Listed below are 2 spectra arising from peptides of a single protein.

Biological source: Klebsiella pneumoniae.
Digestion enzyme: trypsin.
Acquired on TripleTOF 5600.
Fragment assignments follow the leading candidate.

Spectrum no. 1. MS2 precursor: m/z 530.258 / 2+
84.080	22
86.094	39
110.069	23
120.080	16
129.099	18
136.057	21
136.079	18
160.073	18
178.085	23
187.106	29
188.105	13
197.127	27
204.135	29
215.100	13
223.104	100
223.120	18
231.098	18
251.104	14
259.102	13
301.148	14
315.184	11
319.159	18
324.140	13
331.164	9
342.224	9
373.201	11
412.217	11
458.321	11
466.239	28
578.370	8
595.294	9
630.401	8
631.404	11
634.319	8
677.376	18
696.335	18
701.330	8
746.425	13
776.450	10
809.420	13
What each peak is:
ion	m/z
y2	204.135
y3	319.159
y4	466.239
y6	696.335
y7	809.420
b2	251.104
y2-NH3	187.106
y3-H2O	301.148
a2	223.104
int TE	231.098
imm. K-NH3	84.080
imm. L/I	86.094
imm. F	120.080
imm. Y	136.079
Rank 1: SYLTEFDGK
Conf.: 98%
Could also be: -

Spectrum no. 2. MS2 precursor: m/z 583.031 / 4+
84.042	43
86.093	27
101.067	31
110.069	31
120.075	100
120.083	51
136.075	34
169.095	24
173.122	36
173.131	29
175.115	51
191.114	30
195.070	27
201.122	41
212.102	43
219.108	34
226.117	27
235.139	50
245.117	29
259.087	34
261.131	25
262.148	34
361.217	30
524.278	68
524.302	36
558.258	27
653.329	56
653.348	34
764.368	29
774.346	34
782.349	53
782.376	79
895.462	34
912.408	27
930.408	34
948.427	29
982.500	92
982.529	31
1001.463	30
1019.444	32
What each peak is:
ion	m/z
y2	262.148
y3	361.217
y4	524.278
y5	653.329
y6	782.376
y7	895.462
y8	982.500
b5	558.258
b7	774.346
b10	1019.444
y6-H2O	764.368
b9-H2O	930.408
int TV-CO	173.131
int TV	201.122
imm. H	110.069
imm. F	120.083
imm. Y	136.075
Rank 1: FATTHTDSSAQTVSLEEYVSR
Conf.: 99%
Could also be: -

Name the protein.
Chaperone protein HtpG (htpG, A6T5N6).

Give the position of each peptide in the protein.
FATTHTDSSAQTVSLEEYVSR (402-422), SYLTEFDGK (470-478).

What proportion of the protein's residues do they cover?
Of the 624 residues in the protein, the peptides cover 30, or 5%.